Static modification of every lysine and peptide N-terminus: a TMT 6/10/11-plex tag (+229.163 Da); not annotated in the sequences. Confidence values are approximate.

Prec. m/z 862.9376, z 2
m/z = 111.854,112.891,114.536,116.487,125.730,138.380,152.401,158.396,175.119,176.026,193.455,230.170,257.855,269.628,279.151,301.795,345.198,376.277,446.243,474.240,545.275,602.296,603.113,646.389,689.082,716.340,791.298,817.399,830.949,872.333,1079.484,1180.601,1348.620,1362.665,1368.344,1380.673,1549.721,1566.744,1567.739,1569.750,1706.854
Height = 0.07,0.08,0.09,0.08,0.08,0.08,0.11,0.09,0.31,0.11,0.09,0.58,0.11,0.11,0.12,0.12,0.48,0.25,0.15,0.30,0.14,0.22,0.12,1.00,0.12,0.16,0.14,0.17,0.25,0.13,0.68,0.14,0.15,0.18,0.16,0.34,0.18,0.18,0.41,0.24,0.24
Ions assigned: y1 at 175.119 | y6 at 646.389 | y11 at 1180.601 | y13 at 1380.673 | b1 at 345.198 | b2 at 474.240 | b3 at 545.275 | b4 at 602.296 | b5 at 716.340 | b8 at 1079.484 | y13-H2O at 1362.665 | b11-H2O at 1348.620 | a2 at 446.243 | tag ion at 230.170
Putative IDs:
#1 DEAGNTFDLSSLAR: confident
Modifications: only the fixed ones
Monoisotopic mass: 1723.8580 Da
Source protein: Cation-independent mannose-6-phosphate receptor (IGF2R, B1H0W0)
Location: 1377-1390
Taxon: Canis lupus
Neutral mass: 1723.861 Da
Stretches of unproven order: T6-D8, L9-A13

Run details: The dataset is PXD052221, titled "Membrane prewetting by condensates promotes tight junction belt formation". Sample origin: Canis lupus familiaris. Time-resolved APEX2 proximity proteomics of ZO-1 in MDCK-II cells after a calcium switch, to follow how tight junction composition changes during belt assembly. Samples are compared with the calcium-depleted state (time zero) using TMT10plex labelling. Experimental condition: strain: MDCK-II. Proteolytic enzyme: trypsin. For these measurements the instrument was Orbitrap Fusion Lumos.